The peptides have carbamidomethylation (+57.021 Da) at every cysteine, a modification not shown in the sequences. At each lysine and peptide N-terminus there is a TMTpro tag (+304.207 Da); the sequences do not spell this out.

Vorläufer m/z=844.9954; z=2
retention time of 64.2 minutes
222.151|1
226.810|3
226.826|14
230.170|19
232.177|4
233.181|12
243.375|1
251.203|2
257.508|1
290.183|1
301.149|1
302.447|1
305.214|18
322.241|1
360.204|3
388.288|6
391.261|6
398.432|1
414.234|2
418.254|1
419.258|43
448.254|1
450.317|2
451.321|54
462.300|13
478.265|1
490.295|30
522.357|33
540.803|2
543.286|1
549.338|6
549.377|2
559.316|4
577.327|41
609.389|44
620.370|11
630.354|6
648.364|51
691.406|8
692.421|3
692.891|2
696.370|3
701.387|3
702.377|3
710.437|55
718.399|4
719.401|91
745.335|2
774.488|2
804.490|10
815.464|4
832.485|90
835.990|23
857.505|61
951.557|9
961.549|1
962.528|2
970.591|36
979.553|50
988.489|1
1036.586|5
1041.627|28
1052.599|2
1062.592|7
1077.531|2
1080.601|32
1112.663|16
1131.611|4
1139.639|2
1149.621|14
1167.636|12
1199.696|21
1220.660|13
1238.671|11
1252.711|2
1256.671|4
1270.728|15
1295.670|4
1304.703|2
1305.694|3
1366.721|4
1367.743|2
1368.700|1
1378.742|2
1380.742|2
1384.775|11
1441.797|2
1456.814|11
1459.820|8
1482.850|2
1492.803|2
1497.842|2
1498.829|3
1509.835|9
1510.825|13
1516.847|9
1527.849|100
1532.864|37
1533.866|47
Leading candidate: NASAALFTSAK [99%]
Modified residues: only the fixed ones
Precursor mass error: +0.5 ppm
Intensity explained: 71%
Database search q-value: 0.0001
Protein: Succinate dehydrogenase subunit B (sdhB, Q6MRP9)
Matched peaks:
  451.321 y1
  522.357 y2
  609.389 y3
  710.437 y4
  857.505 y5
  970.591 y6
  1041.627 y7
  1112.663 y8
  1199.696 y9
  1270.728 y10
  419.258 b1
  490.295 b2
  577.327 b3
  648.364 b4
  719.401 b5
  832.485 b6
  979.553 b7
  1080.601 b8
  1167.636 b9
  1238.671 b10
  692.421 y4-H2O
  559.316 b3-H2O
  630.354 b4-H2O
  701.387 b5-H2O
  702.377 b5-NH3
  815.464 b6-NH3
  961.549 b7-H2O
  962.528 b7-NH3
  1062.592 b8-H2O
  1149.621 b9-H2O
  1220.660 b10-H2O
  391.261 a1
  462.300 a2
  620.370 a4
  691.406 a5
  804.490 a6
  951.557 a7
  1052.599 a8
  1139.639 a9
  835.990 precursor-H2O 2+
  301.149 ASAA internal
  305.214 whole tag

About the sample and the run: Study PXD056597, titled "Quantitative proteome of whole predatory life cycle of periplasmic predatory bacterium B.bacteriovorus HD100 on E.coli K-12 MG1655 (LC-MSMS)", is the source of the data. Species of origin: Bdellovibrio bacteriovorus HD100. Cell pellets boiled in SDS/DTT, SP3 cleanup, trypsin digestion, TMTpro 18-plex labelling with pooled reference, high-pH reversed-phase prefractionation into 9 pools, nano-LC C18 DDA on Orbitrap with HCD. The sample: strain: HD100 and K-12 MG1655; material: cell pellet; genotype: wild type; medium: Ca/HEPES buffer. Proteins were cut into peptides with trypsin. Run on Orbitrap Fusion Lumos.